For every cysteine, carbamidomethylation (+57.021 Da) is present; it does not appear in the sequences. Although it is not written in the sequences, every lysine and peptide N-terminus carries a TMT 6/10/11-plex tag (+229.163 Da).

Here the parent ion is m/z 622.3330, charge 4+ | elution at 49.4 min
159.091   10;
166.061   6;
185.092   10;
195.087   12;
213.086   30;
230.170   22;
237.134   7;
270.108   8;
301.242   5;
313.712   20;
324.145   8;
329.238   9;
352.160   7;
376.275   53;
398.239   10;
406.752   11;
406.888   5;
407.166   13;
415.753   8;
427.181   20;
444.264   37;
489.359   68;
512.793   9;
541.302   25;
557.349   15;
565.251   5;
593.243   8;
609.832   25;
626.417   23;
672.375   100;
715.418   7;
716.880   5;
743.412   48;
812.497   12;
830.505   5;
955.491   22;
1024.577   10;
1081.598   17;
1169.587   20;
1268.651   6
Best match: VDIDAPDVDVHGPDWHLK
Reliability: high
Other candidates: -
Formula: C107[13C]8H174N26[15N]2O33 | Precursor mass error: +0.9 ppm | Bond coverage: 15 of 17 | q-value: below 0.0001 | Source protein: Neuroblast differentiation-associated protein AHNAK (AHNAK, Q09666) | Neutral mass: 2485.303 Da
Explained peaks:
159.091   10 = imm(W);
166.061   6 = ?;
185.092   10 = internal PD-CO;
195.087   12 = internal HG;
213.086   30 = internal PD;
230.170   22 = intact tag;
237.134   7 = internal VH;
270.108   8 = internal GPD;
301.242   5 = a1;
313.712   20 = y3²⁺;
324.145   8 = internal WH;
329.238   9 = b1;
352.160   7 = internal DVH;
376.275   53 = y1;
398.239   10 = y4-NH3²⁺;
406.752   11 = y4²⁺;
406.888   5 = y8³⁺;
407.166   13 = internal HGPD;
415.753   8 = ?;
427.181   20 = internal PDVD;
444.264   37 = b2;
489.359   68 = y2;
512.793   9 = y6²⁺;
541.302   25 = y7²⁺;
557.349   15 = b3;
565.251   5 = ?;
593.243   8 = ?;
609.832   25 = y8²⁺;
626.417   23 = y3;
672.375   100 = b4;
715.418   7 = a5;
716.880   5 = y10²⁺;
743.412   48 = b5;
812.497   12 = y4;
830.505   5 = ?;
955.491   22 = b7;
1024.577   10 = y6;
1081.598   17 = y7;
1169.587   20 = b9;
1268.651   6 = b10

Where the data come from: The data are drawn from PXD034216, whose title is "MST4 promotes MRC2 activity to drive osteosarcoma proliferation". The sample under study is from Homo sapiens. Recorded for this sample: strain: SaOS-2; material: osteosarcoma cells; tmt mix: MST4 overexpression and empty vector control, three replicates each. Peptides were generated by digestion with trypsin. Mass spectrometer Orbitrap Fusion, fragmentation HCD.